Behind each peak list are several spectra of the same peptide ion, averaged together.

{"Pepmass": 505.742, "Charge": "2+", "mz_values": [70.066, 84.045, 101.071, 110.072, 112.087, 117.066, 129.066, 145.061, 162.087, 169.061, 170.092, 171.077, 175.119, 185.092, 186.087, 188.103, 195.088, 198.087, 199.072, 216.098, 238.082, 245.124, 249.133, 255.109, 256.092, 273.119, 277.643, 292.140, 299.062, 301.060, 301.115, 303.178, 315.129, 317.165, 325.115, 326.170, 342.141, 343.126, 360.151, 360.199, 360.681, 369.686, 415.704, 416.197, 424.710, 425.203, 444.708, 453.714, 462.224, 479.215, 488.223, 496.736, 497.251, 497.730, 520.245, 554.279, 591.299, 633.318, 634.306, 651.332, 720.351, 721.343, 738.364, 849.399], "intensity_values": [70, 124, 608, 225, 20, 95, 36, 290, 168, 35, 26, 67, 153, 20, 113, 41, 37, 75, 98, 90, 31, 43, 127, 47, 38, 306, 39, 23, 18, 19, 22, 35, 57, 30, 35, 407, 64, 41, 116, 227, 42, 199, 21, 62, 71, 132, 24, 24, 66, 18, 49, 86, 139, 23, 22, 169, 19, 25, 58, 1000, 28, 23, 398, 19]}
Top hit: SGQSPGHGQR (99%)
Calculated monoisotopic mass: 1009.4690 Da; Protein match: Hornerin (HRNR, Q86YZ3); Species: Homo sapiens; Order taken from the database: G6-H7
Interpreted peaks:
- 651.332: y6
- 101.071: imm Q
- 326.170: y6^2+
- 738.364: y7
- 273.119: b3
- 145.061: b2
- 360.199: y3
- 110.072: imm H
- 369.686: y7^2+
- 554.279: y5
- 175.119: y1
- 425.203: y8-NH3^2+
- 84.045: imm Q-NH3
- 360.151: b4
- 186.087: int. GQ
- 117.066: a2
- 216.098: int. QS
- 496.736: parent-H2O^2+
- 198.087: int. QS-H2O
- 424.710: y8-H2O^2+
- 70.066: imm P
- 462.224: y9^2+
- 342.141: b4-H2O
- 634.306: y6-NH3
- 255.109: b3-H2O
- 245.124: a3
- 360.681: y7-H2O^2+
- 188.103: int. QS-CO
- 343.126: b4-NH3
- 277.643: y5^2+
- 256.092: b3-NH3
- 195.088: int. GH
- 303.178: y2
- 720.351: y7-H2O
- 453.714: y9-NH3^2+
- 721.343: y7-NH3
- 292.140: int. PGH
- 112.087: imm R-NH3
- 185.092: int. SP
- 849.399: y8-NH3

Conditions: This one is from Homo sapiens. The technique used to fragment the peptides was HCD.